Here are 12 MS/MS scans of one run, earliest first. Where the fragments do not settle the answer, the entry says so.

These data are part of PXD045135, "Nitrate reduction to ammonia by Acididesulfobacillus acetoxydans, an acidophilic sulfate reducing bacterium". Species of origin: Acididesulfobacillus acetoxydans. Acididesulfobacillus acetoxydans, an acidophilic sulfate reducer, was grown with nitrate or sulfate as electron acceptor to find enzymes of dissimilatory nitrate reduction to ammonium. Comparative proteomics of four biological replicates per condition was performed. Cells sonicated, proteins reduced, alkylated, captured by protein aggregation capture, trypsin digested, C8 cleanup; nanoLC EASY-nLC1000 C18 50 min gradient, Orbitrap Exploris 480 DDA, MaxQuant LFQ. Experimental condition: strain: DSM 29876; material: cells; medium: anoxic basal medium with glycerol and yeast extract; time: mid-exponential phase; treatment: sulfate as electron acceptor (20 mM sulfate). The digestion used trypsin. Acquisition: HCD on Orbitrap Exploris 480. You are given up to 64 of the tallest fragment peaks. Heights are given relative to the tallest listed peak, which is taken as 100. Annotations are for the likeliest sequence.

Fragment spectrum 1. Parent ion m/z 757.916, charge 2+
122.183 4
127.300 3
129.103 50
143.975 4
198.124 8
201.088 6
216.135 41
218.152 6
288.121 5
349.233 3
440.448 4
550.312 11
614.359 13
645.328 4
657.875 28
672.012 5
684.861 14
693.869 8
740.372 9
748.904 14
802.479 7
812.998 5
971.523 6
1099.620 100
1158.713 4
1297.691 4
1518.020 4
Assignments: 218.152 y2; 802.479 y7; 1099.620 y10; 550.312 y10²⁺; 614.359 y11²⁺; 657.875 y12²⁺; 201.088 b2; 288.121 b3; 1297.691 b12; 684.861 b13²⁺; 129.103 y1-H2O; 748.904 p-H2O²⁺; 198.124 internal-SK-H2O; 216.135 internal-SK
Interpretation: AESKPAEVRESIAK [90%]
Molecular formula: C64H111N19O23
Protein's organism: Acididesulfobacillus acetoxydans

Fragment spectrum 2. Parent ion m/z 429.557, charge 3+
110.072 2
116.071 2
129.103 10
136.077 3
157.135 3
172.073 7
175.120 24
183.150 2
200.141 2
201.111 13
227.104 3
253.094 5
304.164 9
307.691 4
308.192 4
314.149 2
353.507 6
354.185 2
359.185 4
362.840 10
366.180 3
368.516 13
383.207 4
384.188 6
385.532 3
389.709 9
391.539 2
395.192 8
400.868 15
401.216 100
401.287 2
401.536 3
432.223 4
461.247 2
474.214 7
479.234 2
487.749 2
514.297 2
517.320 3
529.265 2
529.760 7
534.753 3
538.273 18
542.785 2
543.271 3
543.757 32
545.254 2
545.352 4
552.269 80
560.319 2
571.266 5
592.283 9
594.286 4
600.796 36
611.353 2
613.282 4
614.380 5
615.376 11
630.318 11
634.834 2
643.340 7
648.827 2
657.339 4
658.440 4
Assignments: 175.120 y1; 432.223 y4; 560.319 y5; 461.247 y8²⁺; 253.094 b2; 366.180 b3; 110.072 immonium H; 136.077 immonium Y
Interpretation: DHIPTYKAADR [90%]
Molecular formula: C56H87N17O18
Protein's organism: Acididesulfobacillus acetoxydans

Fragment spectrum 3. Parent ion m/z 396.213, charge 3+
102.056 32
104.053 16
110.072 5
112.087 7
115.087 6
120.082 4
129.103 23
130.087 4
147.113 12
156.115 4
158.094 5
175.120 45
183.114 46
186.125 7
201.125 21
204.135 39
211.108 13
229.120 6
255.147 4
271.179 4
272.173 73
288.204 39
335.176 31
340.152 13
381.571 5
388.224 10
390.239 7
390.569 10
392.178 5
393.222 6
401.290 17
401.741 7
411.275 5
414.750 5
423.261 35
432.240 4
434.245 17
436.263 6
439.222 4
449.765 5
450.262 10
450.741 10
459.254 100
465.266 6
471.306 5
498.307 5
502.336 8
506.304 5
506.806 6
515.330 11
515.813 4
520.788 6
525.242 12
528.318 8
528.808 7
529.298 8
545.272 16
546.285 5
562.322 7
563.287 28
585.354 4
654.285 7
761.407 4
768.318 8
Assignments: 175.120 y1; 288.204 y2; 401.290 y3; 515.330 y4; 465.266 y7²⁺; 529.298 y8²⁺; 158.094 y1-NH3; 271.179 y2-NH3; 498.307 y4-NH3; 520.788 y8-NH3²⁺; 525.242 b4-H2O; 654.285 b5-H2O; 102.056 a1; 112.087 immonium R-NH3
Interpretation: EQREENILR [99%]
Molecular formula: C48H83N17O18
Protein's organism: Acididesulfobacillus acetoxydans

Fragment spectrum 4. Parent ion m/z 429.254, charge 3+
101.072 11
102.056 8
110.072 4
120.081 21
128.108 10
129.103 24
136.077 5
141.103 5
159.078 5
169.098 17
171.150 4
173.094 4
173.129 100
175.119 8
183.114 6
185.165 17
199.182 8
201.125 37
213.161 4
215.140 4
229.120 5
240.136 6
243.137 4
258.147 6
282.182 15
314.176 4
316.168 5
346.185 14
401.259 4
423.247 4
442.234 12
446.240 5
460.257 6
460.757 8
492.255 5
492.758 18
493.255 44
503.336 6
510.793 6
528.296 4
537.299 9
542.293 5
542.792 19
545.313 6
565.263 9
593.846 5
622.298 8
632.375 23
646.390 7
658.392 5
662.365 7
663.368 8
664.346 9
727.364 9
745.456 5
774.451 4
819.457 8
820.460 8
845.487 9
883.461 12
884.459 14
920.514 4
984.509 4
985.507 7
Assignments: 646.390 y5; 774.451 y6; 845.487 y7; 423.247 y7²⁺; 537.299 y9²⁺; 593.846 y10²⁺; 213.161 b2; 129.103 y1-H2O; 258.147 y2-H2O; 528.296 y9-H2O²⁺; 185.165 a2; 101.072 immonium Q; 102.056 immonium E
Interpretation: VIEVAQTLREK [90%]
Molecular formula: C56H100N16O18
Protein's organism: Acididesulfobacillus acetoxydans
Probably mixed in: KGDTYVEFGGGR, 3+, precursor 429.21. Ions: 175.119 y1; 346.185 y4; 493.255 y5; 565.263 b5; 622.298 y6

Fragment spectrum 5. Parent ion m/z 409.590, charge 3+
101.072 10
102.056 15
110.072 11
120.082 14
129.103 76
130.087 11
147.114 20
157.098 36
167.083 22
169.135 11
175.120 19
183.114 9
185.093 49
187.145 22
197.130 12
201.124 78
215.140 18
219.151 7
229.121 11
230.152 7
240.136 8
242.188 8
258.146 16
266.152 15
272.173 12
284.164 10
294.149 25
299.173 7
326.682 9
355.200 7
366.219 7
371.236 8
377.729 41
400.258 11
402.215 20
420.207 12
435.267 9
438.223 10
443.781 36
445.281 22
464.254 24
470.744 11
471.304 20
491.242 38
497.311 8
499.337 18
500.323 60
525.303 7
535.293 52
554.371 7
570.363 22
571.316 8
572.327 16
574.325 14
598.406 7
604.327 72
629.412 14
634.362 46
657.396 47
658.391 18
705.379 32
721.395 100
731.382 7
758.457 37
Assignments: 147.114 y1; 445.281 y4; 574.325 y5; 242.188 b2; 554.371 b5; 129.103 y1-H2O; 130.087 y1-NH3; 258.146 y2-NH3; 371.236 y3-NH3; 169.135 b3-H2O²⁺; 101.072 immonium Q; 102.056 immonium E
Interpretation: KLIAQVEGLQK [90%]
Molecular formula: C55H99N15O16
Protein's organism: Acididesulfobacillus acetoxydans

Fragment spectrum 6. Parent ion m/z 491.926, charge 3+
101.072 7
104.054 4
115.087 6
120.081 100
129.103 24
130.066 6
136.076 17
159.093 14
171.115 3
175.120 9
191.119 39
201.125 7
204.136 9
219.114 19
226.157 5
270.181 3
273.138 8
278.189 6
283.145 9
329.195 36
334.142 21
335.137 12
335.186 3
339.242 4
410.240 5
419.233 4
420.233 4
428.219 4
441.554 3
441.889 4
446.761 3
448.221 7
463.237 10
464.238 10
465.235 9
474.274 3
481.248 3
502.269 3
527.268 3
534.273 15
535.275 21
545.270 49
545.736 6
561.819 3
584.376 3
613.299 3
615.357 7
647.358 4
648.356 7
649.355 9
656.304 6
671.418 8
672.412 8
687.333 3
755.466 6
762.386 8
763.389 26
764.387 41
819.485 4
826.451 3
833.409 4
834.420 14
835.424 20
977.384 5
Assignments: 175.120 y1; 448.221 y4; 545.270 y5; 273.138 y5²⁺; 502.269 b4; 615.357 b5; 656.304 y6-NH3; 474.274 a4; 101.072 immonium Q; 104.054 immonium M; 159.093 immonium W
Interpretation: MKEILWQPSGER [90%]
Molecular formula: C65H104N18O19S
Protein's organism: Acididesulfobacillus acetoxydans
Probably mixed in: FADIAGAMGK, 2+, precursor 490.75. Ions: 204.136 y2; 219.114 b2; 334.142 b3; 463.237 y5; 534.273 y6; 647.358 y7; 762.386 y8

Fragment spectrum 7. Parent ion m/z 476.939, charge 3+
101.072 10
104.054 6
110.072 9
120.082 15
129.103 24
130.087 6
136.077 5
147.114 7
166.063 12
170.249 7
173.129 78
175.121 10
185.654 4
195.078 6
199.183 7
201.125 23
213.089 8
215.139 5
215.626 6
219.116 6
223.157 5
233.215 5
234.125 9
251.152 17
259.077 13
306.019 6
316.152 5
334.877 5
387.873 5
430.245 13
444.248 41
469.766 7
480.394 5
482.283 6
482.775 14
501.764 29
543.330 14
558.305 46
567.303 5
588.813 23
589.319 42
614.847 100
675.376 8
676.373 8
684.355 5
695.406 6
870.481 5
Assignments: 175.121 y1; 444.248 y7²⁺; 501.764 y8²⁺; 558.305 y9²⁺; 614.847 y10²⁺; 201.125 b2; 684.355 y5-NH3; 173.129 a2; 316.152 internal-LDS
Interpretation: TVILDSVSPWRR [90%]
Molecular formula: C64H105N19O18
Protein's organism: Acididesulfobacillus acetoxydans

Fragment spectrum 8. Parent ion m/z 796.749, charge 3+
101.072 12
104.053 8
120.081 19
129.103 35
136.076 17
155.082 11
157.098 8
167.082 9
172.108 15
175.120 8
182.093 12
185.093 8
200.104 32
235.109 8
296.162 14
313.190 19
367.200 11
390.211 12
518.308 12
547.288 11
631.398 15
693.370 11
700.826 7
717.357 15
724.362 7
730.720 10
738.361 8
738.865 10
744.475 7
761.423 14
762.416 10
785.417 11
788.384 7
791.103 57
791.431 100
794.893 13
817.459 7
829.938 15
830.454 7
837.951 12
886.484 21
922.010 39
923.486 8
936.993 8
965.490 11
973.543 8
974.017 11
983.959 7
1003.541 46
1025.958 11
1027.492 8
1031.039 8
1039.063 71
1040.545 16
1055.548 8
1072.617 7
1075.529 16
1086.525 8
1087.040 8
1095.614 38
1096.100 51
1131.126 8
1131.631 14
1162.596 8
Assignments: 175.120 y1; 390.211 y4; 518.308 y5; 631.398 y6; 744.475 y7; 973.543 y9; 1072.617 y10; 837.951 y15²⁺; 296.162 b3; 367.200 b4; 155.082 a2; 101.072 immonium Q; 104.053 immonium M; 136.076 immonium Y
Interpretation: [-17.0265]-QAIAYALNRQGM[+15.9949]VNDILKGTGR [90%]
Molecular formula: C102H170N32O32S
Protein's organism: Acididesulfobacillus acetoxydans

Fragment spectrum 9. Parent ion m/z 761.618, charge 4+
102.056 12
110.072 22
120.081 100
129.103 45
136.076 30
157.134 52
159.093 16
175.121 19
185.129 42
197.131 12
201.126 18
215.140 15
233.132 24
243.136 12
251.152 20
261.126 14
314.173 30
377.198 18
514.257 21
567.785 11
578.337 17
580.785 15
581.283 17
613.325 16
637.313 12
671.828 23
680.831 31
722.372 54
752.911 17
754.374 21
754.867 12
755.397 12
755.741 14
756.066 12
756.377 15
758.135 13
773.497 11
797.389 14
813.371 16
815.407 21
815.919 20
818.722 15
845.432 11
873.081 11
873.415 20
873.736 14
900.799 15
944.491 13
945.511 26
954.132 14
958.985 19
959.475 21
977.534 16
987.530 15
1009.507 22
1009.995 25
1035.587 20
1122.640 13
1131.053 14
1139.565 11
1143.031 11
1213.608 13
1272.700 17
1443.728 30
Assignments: 175.121 y1; 377.198 y3; 514.257 y4; 613.325 y5; 987.530 y8; 567.785 y9²⁺; 818.722 y21³⁺; 873.081 y22³⁺; 185.129 b2; 314.173 b3; 157.134 a2; 102.056 immonium E; 110.072 immonium H; 120.081 immonium F; 136.076 immonium Y; 873.415 y22³⁺ isotope
Interpretation: ALELYGIPRDSYSGEEEM[+15.9949]FNLVHAMR [90%]
Molecular formula: C133H203N35O43S2
Protein's organism: Acididesulfobacillus acetoxydans

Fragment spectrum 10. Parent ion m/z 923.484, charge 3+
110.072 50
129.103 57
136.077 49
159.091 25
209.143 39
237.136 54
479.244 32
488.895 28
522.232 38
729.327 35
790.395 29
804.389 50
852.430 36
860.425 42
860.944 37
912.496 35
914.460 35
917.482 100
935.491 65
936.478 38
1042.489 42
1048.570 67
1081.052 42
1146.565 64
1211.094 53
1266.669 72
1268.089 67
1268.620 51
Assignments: 935.491 y9; 1048.570 y10; 1266.669 y23²⁺; 237.136 b2; 804.389 b14²⁺; 860.944 b15²⁺; 917.482 b16²⁺; 129.103 y1-H2O; 852.430 b15-NH3²⁺; 209.143 a2; 110.072 immonium H; 136.077 immonium Y
Interpretation: HVGKETLYNEALDHLLGPTYAEAVK [60%]

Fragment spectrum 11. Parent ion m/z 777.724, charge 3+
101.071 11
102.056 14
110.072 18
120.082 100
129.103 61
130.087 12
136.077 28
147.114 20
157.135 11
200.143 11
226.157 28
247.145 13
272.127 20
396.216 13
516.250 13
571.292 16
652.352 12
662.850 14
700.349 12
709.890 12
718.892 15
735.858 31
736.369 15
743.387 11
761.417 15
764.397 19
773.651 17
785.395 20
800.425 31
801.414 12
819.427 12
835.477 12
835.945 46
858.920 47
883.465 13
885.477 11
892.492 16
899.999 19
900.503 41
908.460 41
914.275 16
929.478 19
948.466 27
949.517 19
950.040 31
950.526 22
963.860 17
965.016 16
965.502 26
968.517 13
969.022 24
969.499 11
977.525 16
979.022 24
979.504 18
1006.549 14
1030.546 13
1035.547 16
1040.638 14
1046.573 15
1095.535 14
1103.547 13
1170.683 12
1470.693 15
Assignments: 147.114 y1; 764.397 y7; 1006.549 y9; 1470.693 y13; 735.858 y13²⁺; 785.395 y14²⁺; 858.920 y15²⁺; 908.460 y16²⁺; 965.016 y17²⁺; 272.127 b3; 516.250 b5; 130.087 y1-NH3; 129.103 a2; 102.056 immonium E; 120.082 immonium F; 136.077 immonium Y
Interpretation: VGDMLVFVGDYEELGSRVMSK [90%]
Molecular formula: C102H163N25O33S2
Protein's organism: Acididesulfobacillus acetoxydans

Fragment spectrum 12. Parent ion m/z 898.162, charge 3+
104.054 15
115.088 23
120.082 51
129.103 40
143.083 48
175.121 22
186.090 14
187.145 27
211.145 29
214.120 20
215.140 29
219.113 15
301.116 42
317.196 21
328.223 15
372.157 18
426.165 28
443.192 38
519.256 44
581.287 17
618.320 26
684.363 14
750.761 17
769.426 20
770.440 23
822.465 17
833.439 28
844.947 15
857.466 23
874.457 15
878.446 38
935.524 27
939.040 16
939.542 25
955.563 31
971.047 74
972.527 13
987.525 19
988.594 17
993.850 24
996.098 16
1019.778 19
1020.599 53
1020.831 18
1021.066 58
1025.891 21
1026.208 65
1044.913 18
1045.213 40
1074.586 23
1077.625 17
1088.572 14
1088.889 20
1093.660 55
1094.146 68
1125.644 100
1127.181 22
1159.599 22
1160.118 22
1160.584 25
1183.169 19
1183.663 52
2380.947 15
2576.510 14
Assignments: 175.121 y1; 833.439 y7; 1074.586 y9; 935.524 y16²⁺; 971.047 y17²⁺; 1020.599 y18²⁺; 1125.644 y20²⁺; 1183.169 y21²⁺; 143.083 b2; 214.120 b3; 443.192 b5; 426.165 b5-NH3; 115.088 a2; 301.116 internal-AND; 372.157 internal-AAND; 104.054 immonium M; 1183.663 y21²⁺ isotope
Interpretation: AAANDPIVANIQAQLKQIGM[+15.9949]NVQLR [90%]
Molecular formula: C115H198N36O36S
Protein's organism: Acididesulfobacillus acetoxydans